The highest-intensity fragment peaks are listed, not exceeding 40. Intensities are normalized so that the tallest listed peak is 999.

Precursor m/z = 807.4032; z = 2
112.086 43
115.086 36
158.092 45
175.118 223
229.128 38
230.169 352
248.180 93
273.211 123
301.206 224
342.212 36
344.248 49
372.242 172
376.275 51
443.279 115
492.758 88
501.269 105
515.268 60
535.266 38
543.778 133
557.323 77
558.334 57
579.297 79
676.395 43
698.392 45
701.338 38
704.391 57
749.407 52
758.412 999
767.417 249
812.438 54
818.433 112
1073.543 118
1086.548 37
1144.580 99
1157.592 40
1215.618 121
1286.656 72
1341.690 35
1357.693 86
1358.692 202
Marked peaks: 112.086 immonium R-NH3 | 158.092 y1-NH3 | 175.118 y1 | 229.128 y2-NH3 | 230.169 intact tag | 273.211 a1 | 301.206 b1 | 342.212 y3-NH3 | 344.248 a2 | 372.242 b2 | 443.279 b3 | 557.323 b5 | 558.334 y6 | 676.395 a6 | 698.392 y8-H3PO4 | 704.391 b6 | 758.412 p-H3PO4++ | 812.438 y9-H3PO4 | 818.433 b7 | 1073.543 y12-H3PO4 | 1086.548 b11-H3PO4 | 1144.580 y13-H3PO4 | 1157.592 b12-H3PO4 | 1215.618 y14-H3PO4
Proposed peptide: [TMT6plex]-AAAGGFNAS[Phospho]AGALAR (99%)
Modifications: a TMT 6/10/11-plex tag on the N-terminus and phosphorylation on S9; Chemical formula: C63[13C]4H110N20[15N]O23P; Calculated monoisotopic mass: 1612.7926 Da; Precursor error: -0.4 ppm; Share of listed intensity explained: 70%; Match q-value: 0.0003; Precursor neutral mass: 1612.792 Da; Order not fixed by the main ion series: A8-S9, A10-A14

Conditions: Sampled organism(s): Chlamydomonas reinhardtii. Experimental condition: method: TMT 6-plex, Q Exactive Plus. Proteins were proteolysed with trypsin. Peptides were fragmented with HCD.